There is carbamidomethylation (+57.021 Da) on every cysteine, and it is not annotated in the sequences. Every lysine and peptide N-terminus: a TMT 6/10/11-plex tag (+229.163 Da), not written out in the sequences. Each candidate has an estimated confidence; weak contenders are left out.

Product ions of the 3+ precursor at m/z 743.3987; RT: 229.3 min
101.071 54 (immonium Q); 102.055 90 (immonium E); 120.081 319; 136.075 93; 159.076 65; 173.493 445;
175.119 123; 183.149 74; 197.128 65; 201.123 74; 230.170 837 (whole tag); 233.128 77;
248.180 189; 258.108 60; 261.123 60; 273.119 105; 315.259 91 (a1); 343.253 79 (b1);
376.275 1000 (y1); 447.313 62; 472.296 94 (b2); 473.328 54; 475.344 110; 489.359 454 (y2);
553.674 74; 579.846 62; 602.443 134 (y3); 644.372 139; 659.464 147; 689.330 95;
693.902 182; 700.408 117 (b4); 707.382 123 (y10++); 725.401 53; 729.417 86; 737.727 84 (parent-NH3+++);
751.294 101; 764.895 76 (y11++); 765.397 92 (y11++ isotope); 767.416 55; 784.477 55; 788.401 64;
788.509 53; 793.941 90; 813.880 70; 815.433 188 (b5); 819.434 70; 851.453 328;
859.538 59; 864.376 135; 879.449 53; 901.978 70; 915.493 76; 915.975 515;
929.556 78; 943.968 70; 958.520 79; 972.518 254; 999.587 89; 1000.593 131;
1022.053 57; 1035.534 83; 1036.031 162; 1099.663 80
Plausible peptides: {"LELDDVTSNMEQIIK and a sodium ion in place of a proton (+21.982 Da), position not fixed by the fragments": 0.90}
Precursor neutral mass: 2227.174 Da

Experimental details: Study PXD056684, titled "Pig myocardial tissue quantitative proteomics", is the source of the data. Species: Sus scrofa domesticus. Myocardial proteins were digested with trypsin on 30K filters and labelled with TMT10plex. Peptides were separated on a 50 cm C18 nano-column with a 300 min gradient and analysed on an Orbitrap Fusion by DDA with HCD fragmentation. Recorded for this sample: strain: Large White; material: myocardial tissue. The proteins underwent trypsin digestion. Mass spectrometer: Orbitrap Fusion. Fragmentation method: HCD.